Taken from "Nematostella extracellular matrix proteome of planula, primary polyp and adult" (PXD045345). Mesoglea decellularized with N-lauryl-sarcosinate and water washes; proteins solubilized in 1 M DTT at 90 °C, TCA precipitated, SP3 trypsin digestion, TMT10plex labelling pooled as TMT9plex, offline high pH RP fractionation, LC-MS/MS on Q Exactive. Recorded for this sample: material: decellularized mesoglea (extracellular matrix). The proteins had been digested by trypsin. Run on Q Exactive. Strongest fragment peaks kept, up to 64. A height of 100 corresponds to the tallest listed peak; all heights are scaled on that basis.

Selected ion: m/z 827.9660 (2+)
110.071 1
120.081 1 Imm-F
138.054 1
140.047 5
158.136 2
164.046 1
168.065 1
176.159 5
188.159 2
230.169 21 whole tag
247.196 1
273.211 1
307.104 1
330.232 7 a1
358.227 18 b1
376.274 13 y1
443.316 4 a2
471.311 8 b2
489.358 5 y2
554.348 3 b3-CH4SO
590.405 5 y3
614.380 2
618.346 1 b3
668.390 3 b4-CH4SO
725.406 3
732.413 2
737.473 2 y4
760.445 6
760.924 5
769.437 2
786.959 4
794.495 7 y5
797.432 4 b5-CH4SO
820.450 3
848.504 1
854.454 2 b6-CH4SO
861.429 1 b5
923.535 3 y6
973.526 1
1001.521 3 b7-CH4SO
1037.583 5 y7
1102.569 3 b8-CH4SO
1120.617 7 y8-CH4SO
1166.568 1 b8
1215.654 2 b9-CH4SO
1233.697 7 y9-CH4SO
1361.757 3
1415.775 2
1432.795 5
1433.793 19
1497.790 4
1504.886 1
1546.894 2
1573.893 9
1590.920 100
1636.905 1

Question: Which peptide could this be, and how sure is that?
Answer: [TMT6plex]-QLM[Oxidation]NEGFTLK[TMT6plex], almost certain, 99%

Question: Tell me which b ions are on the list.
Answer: b1, b2, b3, b5 and b8.

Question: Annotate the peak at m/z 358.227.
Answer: The peak at m/z 358.227 is b1: the first residue (Q), charge 1+.

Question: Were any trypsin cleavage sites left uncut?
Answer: Zero missed sites.